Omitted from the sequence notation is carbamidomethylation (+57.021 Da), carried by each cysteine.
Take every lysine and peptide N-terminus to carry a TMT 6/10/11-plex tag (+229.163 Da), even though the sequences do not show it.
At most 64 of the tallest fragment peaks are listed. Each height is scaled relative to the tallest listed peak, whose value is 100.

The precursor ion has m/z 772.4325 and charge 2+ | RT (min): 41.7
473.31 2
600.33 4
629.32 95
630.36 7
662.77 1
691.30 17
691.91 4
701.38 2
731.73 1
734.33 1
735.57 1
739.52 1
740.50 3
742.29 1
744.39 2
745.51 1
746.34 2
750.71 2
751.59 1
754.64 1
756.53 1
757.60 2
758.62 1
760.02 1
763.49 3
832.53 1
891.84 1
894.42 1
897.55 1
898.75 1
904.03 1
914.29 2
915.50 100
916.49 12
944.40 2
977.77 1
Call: RVDTVDPPYPR (high)
Mods: only the fixed ones; Calculated mass: 1542.8357 Da; Error: +9.5 ppm; Matched intensity: 79%; Bonds covered: 3 of 10; Source protein: Vitronectin (VTN, P04004); Species: Homo sapiens; Observed mass: 1542.850 Da; Stretches of unproven order: R1-D3, V5-D6, P7-R11
Fragment assignments: {"629.32": "y5", "944.40": "y8", "600.33": "b3", "701.38": "b4", "915.50": "b6", "763.49": "precursor-H2O²⁺", "630.36": "y5 isotope", "916.49": "b6 isotope"}

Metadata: Biological source: Homo sapiens. FFPE deparaffinisation, heat lysis, FASP trypsin digestion, TMT 11-plex labelling with pooled reference (131C), high-pH reversed-phase fractionation into 10 fractions, nanoLC on C18 50 cm, Orbitrap Fusion Lumos SPS-MS3. Sample details: material: formalin-fixed paraffin-embedded tumour tissue; clinical group: soft tissue sarcoma; mixed: 10 sarcoma patient samples plus pooled reference; fraction: high-pH fraction 04. The protease used was trypsin. Recorded with CID fragmentation (instrument: Orbitrap Fusion Lumos). Fragment masses are of low resolution, good to about 0.5 m/z.